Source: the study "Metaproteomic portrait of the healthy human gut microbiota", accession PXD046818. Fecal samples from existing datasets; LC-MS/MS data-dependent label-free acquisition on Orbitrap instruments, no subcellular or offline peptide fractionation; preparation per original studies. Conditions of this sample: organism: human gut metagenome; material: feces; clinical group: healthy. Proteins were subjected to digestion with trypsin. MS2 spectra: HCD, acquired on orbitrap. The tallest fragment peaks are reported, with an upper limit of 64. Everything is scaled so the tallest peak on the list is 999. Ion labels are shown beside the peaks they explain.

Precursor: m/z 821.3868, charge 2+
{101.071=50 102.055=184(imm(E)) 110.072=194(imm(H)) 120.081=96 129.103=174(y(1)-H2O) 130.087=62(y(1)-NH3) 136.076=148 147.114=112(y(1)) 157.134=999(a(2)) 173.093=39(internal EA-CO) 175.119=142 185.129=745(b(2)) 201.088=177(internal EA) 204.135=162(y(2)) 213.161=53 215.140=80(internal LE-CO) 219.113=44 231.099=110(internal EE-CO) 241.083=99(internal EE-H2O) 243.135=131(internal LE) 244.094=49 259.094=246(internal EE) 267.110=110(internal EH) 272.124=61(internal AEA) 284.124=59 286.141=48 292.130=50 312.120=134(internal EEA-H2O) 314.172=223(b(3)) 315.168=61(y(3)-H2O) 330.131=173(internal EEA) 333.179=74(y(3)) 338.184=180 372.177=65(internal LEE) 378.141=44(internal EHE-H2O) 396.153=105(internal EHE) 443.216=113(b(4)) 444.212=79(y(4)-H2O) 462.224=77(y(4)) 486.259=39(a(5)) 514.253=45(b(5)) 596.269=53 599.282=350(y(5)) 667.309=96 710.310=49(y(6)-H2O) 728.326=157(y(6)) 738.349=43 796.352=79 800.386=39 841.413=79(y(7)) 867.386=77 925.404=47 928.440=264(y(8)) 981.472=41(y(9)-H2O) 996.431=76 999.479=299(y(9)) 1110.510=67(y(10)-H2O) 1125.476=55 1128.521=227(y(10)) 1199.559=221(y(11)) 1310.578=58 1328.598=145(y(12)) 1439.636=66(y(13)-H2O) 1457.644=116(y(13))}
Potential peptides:
* ALEEAEASLEHEEGK, probability 99%
Monoisotopic mass: 1640.7530 Da
Mass error: +3.7 ppm
Cleavages seen: 13 of 14
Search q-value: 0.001
Cleavage: one end was not made by the enzyme